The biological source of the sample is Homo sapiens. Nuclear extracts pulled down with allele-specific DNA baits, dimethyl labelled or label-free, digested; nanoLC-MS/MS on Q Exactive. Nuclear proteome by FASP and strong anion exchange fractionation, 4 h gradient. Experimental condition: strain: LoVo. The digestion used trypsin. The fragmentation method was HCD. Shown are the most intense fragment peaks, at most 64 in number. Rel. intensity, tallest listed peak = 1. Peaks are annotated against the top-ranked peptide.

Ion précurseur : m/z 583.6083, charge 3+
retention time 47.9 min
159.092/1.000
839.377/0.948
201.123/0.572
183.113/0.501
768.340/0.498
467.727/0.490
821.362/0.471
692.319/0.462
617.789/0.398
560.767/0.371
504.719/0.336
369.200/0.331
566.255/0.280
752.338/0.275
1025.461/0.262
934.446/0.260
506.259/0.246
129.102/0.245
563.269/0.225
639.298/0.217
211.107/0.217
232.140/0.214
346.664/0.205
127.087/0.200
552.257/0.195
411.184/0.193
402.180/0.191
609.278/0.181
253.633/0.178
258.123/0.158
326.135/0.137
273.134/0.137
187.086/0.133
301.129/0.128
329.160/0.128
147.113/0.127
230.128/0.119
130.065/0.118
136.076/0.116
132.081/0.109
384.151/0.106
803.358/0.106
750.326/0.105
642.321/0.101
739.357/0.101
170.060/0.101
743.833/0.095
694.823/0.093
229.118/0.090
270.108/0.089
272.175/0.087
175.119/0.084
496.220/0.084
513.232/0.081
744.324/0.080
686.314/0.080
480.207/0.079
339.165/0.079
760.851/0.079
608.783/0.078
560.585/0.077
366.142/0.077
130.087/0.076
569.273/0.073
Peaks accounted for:
y1 +R	175.119
y2 +G	232.140
y3 +H	369.200
y4 +H	506.259
y4 2+	253.633
y6 +GE	692.319
y6 2+	346.664
y7 +E	821.362
y7 2+	411.184
y8 +L	934.446
y8 2+	467.727
y9 2+ +W	560.767
y10 2+ +N	617.789
y12 2+ +DK[+43.0058]	760.851
b2 +EV	229.118
b4 2+ +DK[+43.0058]	258.123
y7-H2O	803.358
y7-H2O 2+	402.180
y9-NH3 2+	552.257
y10-H2O 2+	608.783
y10-NH3 2+	609.278
y11-NH3 2+	694.823
y12-NH3 2+	752.338
b2-H2O	211.107
b3-H2O	326.135
a2	201.123
internal-NW-CO	273.134
internal-NW	301.129
immonium W	159.092
Possible identities:
  EVDK[+43.0058]NWLEGEHHGR [0.55]
  [+43.0058]-EVDKNWLEGEHHGR [0.40]
Measured neutral mass: 1747.803 Da